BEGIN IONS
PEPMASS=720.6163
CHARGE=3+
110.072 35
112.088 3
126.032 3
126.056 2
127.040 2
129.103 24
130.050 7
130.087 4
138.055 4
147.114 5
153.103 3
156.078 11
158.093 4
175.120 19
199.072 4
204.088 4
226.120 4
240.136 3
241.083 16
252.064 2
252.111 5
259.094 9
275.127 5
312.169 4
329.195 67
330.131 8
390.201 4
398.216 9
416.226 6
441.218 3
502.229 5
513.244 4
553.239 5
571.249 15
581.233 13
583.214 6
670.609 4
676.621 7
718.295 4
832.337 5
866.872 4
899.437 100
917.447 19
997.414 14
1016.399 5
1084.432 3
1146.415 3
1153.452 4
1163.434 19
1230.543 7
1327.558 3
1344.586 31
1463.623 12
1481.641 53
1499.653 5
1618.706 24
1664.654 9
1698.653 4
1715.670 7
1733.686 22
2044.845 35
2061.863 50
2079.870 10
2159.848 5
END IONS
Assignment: (+42.01)-SEANHHNSEDTREDS(+79.97)PGR (prob. 95%)
Calculated mass: 2158.8301 Da
Precursor error: -1.4 ppm
Intensity explained: 65%
Backbone bonds with an ion: 10 of 17
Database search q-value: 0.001
Protein match: RRM domain-containing protein (A0A913WWF5)
Protein positions: 2-19
Protein's organism: Exaiptasia diaphana
Stretches of unproven order: N4-H5, S8-D10, T11-D14, P16-G17
Marked peaks: 110.072 = imm H; 112.088 = imm R-NH3; 130.050 = b1+; 158.093 = y1-NH3+; 175.120 = y1+; 241.083 = b2-H2O+; 252.111 = int(NH); 259.094 = b2+; 275.127 = int(HH); 312.169 = y3-NH3+; 329.195 = y3+; 330.131 = b3+; 398.216 = y4-H3PO4+; 502.229 = int(EDTR); 513.244 = y5-H3PO4+; 553.239 = a5+; 581.233 = b5+; 718.295 = b6+; 832.337 = b7+; 866.872 = y15-H3PO4++; 899.437 = y8-H3PO4+; 997.414 = y8+; 1146.415 = b10-NH3+; 1163.434 = b10+; 1230.543 = y11-H3PO4+; 1344.586 = y12-H3PO4+; 1481.641 = y13-H3PO4+; 1618.706 = y14-H3PO4+; 1664.654 = b14+; 1733.686 = b15-H3PO4+; 2159.848 = parent+

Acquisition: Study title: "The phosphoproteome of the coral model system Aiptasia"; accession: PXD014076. Biological source: Exaiptasia diaphana. Peptides were generated by digestion with trypsin. Fragment m/z values are singly charged equivalents where a charge could be assigned, and as recorded otherwise.